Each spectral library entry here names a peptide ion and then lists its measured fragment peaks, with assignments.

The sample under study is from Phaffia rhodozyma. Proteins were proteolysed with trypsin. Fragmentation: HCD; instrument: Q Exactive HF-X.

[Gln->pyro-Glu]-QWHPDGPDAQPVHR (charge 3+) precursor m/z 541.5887
(110.07 21) = immonium H, (120.08 32), (129.10 52), (136.08 5), (157.10 20)
(161.09 14), (169.13 5), (175.12 19) = y1, (187.14 6), (189.09 9)
(228.13 8), (233.16 8), (246.16 5), (247.11 16), (254.65 19) = y4++
(302.06 9), (310.17 6) = y5-NH3++, (312.18 8) = y2, (318.15 10), (336.16 5)
(336.68 5), (347.20 8), (378.17 11), (398.20 7), (407.18 6) = a3
(411.25 8) = y3, (425.75 8), (435.18 18) = b3, (451.21 7), (482.19 8) = internal PDGPD
(508.30 100) = y4, (519.79 7), (532.25 5), (546.25 13), (589.34 5)
(590.34 6), (602.79 7), (606.33 6), (606.67 9), (615.32 6)
(615.67 5), (616.33 6), (619.33 6) = y5-NH3, (627.79 7), (630.01 27)
(632.35 14), (633.35 17), (636.36 5) = y5, (639.34 19), (647.26 9) = b5
(655.29 14), (676.31 23), (697.35 8), (704.28 22) = b6, (745.43 7)
(746.43 18), (849.37 8), (850.49 5), (868.37 6), (876.47 5)
(893.50 13), (916.36 35) = b8, (987.39 13) = b9, (1091.50 6)
Match confidence: confident